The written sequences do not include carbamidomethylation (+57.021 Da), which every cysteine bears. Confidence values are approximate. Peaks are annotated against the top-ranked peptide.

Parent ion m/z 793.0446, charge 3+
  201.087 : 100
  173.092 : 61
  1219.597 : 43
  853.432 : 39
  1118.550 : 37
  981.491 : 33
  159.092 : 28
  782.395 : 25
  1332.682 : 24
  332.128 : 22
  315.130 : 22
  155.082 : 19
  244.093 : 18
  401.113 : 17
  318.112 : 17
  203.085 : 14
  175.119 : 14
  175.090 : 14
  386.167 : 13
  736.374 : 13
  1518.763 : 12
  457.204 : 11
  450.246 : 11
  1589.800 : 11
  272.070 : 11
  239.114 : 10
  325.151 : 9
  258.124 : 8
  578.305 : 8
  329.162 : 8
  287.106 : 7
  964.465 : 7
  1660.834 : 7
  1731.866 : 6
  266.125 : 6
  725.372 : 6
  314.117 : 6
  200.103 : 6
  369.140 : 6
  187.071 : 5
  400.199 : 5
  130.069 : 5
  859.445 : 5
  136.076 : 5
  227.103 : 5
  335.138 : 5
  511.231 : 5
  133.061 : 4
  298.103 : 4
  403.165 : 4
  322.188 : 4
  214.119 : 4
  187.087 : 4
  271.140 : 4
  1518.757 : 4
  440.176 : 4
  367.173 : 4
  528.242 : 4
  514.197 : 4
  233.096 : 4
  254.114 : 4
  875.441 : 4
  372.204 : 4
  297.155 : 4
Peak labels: {"imm(W)": 159.092, "a2": 173.092, "int(MA-28)": 175.090, "y1": 175.119, "int(AD)": 187.071, "int(QA)": 200.103, "b2": 201.087, "int(MA)": 203.085, "int(AAA)": 214.119, "int(TH)": 239.114, "int(DQ)": 244.093, "int(AW)": 258.124, "int(HQ)": 266.125, "int(QAA)": 271.140, "b3-18": 314.117, "int(ADQ)": 315.130, "int(MAD)": 318.112, "y2": 322.188, "int(AAW)": 329.162, "b3": 332.128, "int(THQ)": 367.173, "int(ADQA)": 386.167, "int(AAAW)": 400.199, "b4": 403.165, "y4": 450.246, "y5": 578.305, "y6": 725.372, "y7": 782.395, "y8": 853.432, "y9-17": 964.465, "y9": 981.491, "y10": 1118.550, "y11": 1219.597, "y12": 1332.682, "y13": 1518.763, "y14": 1589.800, "y15": 1660.834, "y16": 1731.866}
Plausible peptides:
1. AEMADQAAAWLTHQAGFQGAFR (prob. 0.99)
PTMs: none | Precursor error: +2.1 ppm | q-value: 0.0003 | Protein match: C4a anaphylatoxin (LOC100059239, A0A9L0R7H5) | Protein positions: 1279-1300 | Species: Equus caballus | Measured neutral mass: 2376.112 Da | Residues the ladder does not order: A1-E2, D5-Q6, G19-A20

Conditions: Sample source (organism): Equus caballus. Conditions of this sample: material: synovial fluid; health: healthy; collection: post mortem, abattoir; extract: ProteoMiner low-abundance protein enrichment, on-bead tryptic digest. The proteins had been digested by trypsin. Spectrometer: Q Exactive.